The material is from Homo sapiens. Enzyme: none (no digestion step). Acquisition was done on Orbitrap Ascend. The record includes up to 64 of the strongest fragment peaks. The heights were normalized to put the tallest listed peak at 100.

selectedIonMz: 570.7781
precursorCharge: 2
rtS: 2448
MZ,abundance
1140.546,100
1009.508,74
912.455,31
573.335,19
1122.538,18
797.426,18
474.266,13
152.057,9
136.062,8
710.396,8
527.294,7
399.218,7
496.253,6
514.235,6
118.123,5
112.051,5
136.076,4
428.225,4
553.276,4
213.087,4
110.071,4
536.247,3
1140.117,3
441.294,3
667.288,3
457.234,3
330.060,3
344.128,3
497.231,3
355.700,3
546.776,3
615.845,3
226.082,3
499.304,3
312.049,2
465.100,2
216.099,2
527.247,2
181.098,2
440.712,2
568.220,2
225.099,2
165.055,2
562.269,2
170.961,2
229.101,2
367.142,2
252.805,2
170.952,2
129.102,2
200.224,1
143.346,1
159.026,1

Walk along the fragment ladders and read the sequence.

The precursor has m/z 570.7781 and charge 2+, which gives a neutral mass of 1139.542 Da.

The y ions, taken from the C-terminus, build up from water plus a proton (19.018):
y(n) 474.266: +455.248 = residues not identified by this step
y(n) 573.335: +99.069 = V
y(n) 710.396: +137.061 = H
y(n) 797.426: +87.030 = S
y(n) 912.455: +115.029 = D
y(n) 1009.508: +97.053 = P
How far from the last y ion to MH+? 131.04 = M

Here is the b series, read from the N-terminus and starting from a proton (1.007):
b2 229.101: +228.094 = a gap, perhaps D + L/I, or E + V, or M + P, or N + N
b3 344.128: +115.027 = D
b5 568.220: +224.092 = a gap, perhaps H + S
b6 667.288: +99.068 = V
Between the last b ion and the whole peptide (MH+ - H2O): 455.25 = residues not identified by this step

The steps fix MPDSHV[455.248 Da], where a mass stands for residues that they leave open.

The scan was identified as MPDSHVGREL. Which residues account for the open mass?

455.248: GREL, 455.249 by calculation
Calculated mass 1139.539 Da; observed 1139.542 Da.

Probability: 99%
Fragment assignments: {"110.071": "imm(H)", "213.087": "int. PD", "225.099": "int. SH", "229.101": "b2+", "344.128": "b3+", "355.700": "y6++", "399.218": "y7++", "440.712": "b8++", "474.266": "y4+", "496.253": "y9-H2O++", "536.247": "int. PDSHV", "562.269": "precursor-NH3++", "568.220": "b5+", "573.335": "y5+", "667.288": "b6+", "710.396": "y6+", "797.426": "y7+", "912.455": "y8+", "1009.508": "y9+", "1140.546": "precursor+"}